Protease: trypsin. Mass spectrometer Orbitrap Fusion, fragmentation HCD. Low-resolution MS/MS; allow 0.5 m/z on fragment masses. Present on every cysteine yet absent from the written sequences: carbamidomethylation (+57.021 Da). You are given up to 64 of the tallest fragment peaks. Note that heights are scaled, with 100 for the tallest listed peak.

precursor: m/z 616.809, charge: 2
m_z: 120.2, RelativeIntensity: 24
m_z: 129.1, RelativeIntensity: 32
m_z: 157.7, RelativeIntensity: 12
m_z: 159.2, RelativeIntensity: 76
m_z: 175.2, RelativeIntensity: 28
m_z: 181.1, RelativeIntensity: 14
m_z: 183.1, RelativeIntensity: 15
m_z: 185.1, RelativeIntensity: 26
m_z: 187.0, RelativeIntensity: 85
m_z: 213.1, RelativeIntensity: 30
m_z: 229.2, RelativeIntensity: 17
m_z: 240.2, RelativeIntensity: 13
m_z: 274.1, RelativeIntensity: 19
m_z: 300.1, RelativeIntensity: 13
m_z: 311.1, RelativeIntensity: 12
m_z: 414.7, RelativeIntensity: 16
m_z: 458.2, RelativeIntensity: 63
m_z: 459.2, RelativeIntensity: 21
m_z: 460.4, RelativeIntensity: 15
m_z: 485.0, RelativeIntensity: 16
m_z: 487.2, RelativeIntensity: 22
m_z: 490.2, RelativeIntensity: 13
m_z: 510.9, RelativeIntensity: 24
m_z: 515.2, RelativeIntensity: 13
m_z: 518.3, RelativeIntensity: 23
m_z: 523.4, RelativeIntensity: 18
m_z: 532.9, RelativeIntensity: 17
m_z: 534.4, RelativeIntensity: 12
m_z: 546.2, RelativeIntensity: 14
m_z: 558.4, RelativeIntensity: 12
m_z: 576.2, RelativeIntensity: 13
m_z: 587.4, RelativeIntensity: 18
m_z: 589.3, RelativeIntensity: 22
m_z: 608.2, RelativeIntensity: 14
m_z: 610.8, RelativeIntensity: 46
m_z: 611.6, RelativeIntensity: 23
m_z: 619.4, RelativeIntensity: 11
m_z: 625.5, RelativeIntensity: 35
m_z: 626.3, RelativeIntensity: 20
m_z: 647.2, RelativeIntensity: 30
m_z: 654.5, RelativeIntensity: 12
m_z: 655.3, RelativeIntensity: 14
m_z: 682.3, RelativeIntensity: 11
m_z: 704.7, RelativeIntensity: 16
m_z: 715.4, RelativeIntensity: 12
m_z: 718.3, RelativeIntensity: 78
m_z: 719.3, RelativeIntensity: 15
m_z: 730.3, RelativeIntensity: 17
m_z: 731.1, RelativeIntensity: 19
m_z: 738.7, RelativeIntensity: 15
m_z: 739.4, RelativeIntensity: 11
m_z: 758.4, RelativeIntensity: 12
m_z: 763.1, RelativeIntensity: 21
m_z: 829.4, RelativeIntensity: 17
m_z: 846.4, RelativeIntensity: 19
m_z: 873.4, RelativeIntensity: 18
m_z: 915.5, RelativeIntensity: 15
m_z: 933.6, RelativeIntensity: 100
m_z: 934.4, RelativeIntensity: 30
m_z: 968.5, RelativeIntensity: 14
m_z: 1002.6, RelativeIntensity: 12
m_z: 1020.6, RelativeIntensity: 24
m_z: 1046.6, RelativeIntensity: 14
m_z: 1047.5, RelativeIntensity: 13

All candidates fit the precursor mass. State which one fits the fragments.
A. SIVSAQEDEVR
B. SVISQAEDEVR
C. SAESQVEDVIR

Pick B, SVISQAEDEVR. Count of matched b and y ions: 9 for A, 13 for B and 5 for C.

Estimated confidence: very high, 99%
Labelled peaks: 933.6 = y8; 187.0 = b2; 718.3 = y6; 159.2 = a2; 458.2 = y8-H2O^2; 934.4 = y8+i; 647.2 = y5; 175.2 = y1; 518.3 = y4; 846.4 = y7; 274.1 = y2; 829.4 = y7-NH3; 719.3 = y6+i; 1046.6 = y9; 715.4 = b7; 558.4 = a6